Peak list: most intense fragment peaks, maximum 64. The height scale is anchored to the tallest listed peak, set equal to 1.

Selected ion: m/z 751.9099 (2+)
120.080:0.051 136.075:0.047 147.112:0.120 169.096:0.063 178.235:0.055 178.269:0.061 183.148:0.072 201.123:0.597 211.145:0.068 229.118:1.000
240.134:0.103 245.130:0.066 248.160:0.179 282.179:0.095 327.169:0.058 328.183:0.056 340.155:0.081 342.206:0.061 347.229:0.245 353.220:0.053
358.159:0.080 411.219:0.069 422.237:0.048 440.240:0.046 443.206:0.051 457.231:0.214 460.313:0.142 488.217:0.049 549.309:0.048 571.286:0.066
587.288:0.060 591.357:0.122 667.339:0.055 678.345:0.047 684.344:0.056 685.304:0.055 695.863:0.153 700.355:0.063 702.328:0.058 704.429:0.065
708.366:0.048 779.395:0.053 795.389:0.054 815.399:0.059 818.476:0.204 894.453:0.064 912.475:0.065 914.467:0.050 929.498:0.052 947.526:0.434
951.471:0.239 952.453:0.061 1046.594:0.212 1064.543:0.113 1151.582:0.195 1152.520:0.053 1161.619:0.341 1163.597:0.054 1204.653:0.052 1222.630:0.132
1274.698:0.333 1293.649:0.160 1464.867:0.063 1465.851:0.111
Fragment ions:
y1 +K	147.112
y2 +T	248.160
y3 +V	347.229
y4 +I	460.313
y5 +M	591.357
y6 +L	704.429
y7 +N	818.476
y8 +E	947.526
y9 +V	1046.594
y10 +D	1161.619
y11 +L	1274.698
b2 +VE	229.118
b3 +L	342.206
b4 +D	457.231
b8	912.475
y8-H2O	929.498
b6-H2O	667.339
b8-H2O	894.453
a2	201.123
int LM	245.130
int ELD	358.159
int ENLM	488.217
Proposed sequence: VELDVENLMIVTK
ID confidence: firm, 99%
Precursor mass error: -0.6 ppm; Explained intensity: 60%; Bond coverage: 11 of 12; Neutral mass: 1501.805 Da; Residues the ladder does not order: V1-E2

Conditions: The digesting enzyme was trypsin. Acquired with HCD fragmentation.